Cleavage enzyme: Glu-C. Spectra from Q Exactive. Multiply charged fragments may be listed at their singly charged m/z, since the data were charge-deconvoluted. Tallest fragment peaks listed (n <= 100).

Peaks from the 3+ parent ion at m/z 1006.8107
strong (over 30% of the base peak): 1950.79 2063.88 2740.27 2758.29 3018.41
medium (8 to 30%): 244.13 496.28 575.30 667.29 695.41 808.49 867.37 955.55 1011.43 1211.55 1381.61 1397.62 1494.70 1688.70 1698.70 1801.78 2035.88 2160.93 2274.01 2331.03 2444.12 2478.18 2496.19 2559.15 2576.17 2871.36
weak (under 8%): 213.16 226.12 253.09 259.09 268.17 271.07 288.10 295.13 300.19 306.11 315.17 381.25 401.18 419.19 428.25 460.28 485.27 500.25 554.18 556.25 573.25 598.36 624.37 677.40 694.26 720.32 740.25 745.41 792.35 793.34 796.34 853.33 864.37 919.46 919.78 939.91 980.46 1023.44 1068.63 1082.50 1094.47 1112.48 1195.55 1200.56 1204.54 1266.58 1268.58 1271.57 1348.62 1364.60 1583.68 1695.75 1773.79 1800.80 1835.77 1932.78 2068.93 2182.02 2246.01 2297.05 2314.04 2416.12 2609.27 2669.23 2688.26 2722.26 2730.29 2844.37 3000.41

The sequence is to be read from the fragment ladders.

The precursor ion (m/z 1006.8107, charge 3+) has a neutral mass of 3017.410 Da.

From the C-terminus, the y series, with water plus one proton (19.018) as its origin:
y? 460.28: +441.26 = a gap of unknown composition
y? 575.30: +115.02 = D
y? 745.41: +170.11 = perhaps A + V, or G + L/I (order unknown)
y? 955.55: +210.14 = perhaps L/I + P (order unknown)
y? 1068.63: +113.08 = L/I
Going from the last y ion to the whole peptide (MH+): 1949.79 = a gap of unknown composition

b ions: N-terminus first, starting mass one proton (1.007):
b? 694.26: +693.25 = a gap of unknown composition
b? 793.34: +99.08 = V
b? 864.37: +71.03 = A
b? 1011.43: +147.06 = F
b? 1112.48: +101.05 = T
b? 1211.55: +99.07 = V
b? 1268.58: +57.03 = G
b? 1397.62: +129.04 = E
b? 1583.68: +186.06 = perhaps W, or A + D, or E + G (order unknown)
b? 1698.70: +115.02 = D
b? 1835.77: +137.07 = H
b? 1950.79: +115.02 = D
b? 2063.88: +113.09 = L/I
b? 2160.93: +97.05 = P
b? 2274.01: +113.08 = L/I
b? 2331.03: +57.02 = G
b? 2444.12: +113.09 = L/I
b? 2559.15: +115.03 = D
b? 2758.29: +199.14 = perhaps A + K (order unknown)
b? 2871.36: +113.07 = L/I
The whole peptide (MH+ - H2O) lies 129.05 above the last b ion, matching E

The steps fix <gap 693.25>VAFTVGE<gap 186.06>DHDLPLGLD<gap 199.14>LE, where a mass stands for residues that they leave open. L stands for leucine or isoleucine, which have the same mass.

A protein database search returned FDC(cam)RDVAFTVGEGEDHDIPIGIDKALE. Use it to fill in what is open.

693.25 = FDC(cam)RD (calculated 693.254)
186.06 = GE (calculated 186.064)
199.14 = KA (calculated 199.132)
The whole peptide comes to 3017.408 Da, against 3017.410 measured.

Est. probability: 99%
Ions assigned:
m/z 1950.79: b17
m/z 2063.88: b18
m/z 3018.41: precursor
m/z 2758.29: b25
m/z 2740.27: b25-H2O
m/z 2559.15: b23
m/z 955.55: y9
m/z 2444.12: b22
m/z 2331.03: b21
m/z 2274.01: b20
m/z 2035.88: a18
m/z 2871.36: b26
m/z 1211.55: b10
m/z 1698.70: b15
m/z 1011.43: b8
m/z 244.13: int DK
m/z 2160.93: b19
m/z 1397.62: b12
m/z 575.30: y5
m/z 496.28: int PIGID
m/z 1932.78: b17-H2O
m/z 624.37: int PIGIDK
m/z 745.41: y7
m/z 864.37: b7
m/z 460.28: y4
m/z 1835.77: b16
m/z 1112.48: b9
m/z 2416.12: a22
m/z 2730.29: a25
m/z 1094.47: b9-H2O
m/z 1023.44: b18-H2O^2
m/z 1268.58: b11
m/z 1068.63: y10
m/z 793.34: b6
m/z 2246.01: a20
m/z 1583.68: b14
m/z 428.25: int IDKA
m/z 694.26: b5
m/z 1271.57: b23-NH3^2
m/z 315.17: int DKA
m/z 2669.23: b24-H2O
m/z 253.09: int DH
m/z 268.17: int PIG
m/z 381.25: int IPIG